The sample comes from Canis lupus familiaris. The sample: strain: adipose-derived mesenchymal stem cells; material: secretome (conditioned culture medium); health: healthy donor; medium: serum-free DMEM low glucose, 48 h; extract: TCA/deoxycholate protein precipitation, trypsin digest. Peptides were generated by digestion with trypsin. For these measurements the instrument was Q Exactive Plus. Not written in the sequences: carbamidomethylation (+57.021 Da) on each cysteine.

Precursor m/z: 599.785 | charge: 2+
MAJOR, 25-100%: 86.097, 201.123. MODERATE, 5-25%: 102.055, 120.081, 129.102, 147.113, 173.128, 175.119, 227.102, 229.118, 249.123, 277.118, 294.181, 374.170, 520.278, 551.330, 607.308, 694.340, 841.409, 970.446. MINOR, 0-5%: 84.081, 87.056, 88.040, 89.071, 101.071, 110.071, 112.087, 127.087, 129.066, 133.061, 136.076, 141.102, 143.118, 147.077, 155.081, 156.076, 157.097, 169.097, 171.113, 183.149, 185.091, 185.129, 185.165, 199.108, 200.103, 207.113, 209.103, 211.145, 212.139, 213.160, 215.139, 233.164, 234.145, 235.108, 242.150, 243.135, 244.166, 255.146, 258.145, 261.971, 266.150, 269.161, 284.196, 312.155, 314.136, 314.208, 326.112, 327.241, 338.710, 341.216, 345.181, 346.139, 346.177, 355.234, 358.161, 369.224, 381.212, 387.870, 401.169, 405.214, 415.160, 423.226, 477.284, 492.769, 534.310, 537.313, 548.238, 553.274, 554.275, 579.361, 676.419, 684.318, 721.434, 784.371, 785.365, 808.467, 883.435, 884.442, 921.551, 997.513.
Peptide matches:
- DIEFSSPEFK - almost certain
PTMs: none
Molecular formula: C55H79N11O19
Theoretical neutral mass: 1197.5554 Da
Bonds covered: 8 of 9
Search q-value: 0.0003
Source protein: AHNAK nucleoprotein (AHNAK, A0A8C0MJ24)
Location: 173-182
Taxon: Canis lupus
Neutral mass: 1197.555 Da
Order not shown by the fragments: D1-I2
Labelled peaks:
  147.113 y1
  294.181 y2
  423.226 y3
  520.278 y4
  607.308 y5
  694.340 y6
  841.409 y7
  970.446 y8
  229.118 b2
  358.161 b3
  129.102 y1-H2O
  405.214 y3-H2O
  88.040 a1
  201.123 a2
  157.097 int(SP-CO)
  185.091 int(SP)
  199.108 int(PE-CO)
  207.113 int(FS-CO)
  215.139 int(IE-CO)
  227.102 int(PE)
  235.108 int(FS)
  243.135 int(IE)
  249.123 int(EF-CO)
  277.118 int(EF)
  314.136 int(SPE)
  374.170 int(PEF)
  401.169 int(SSPE)
  84.081 imm(K-NH3)
  86.097 imm(L/I)
  102.055 imm(E)
  120.081 imm(F)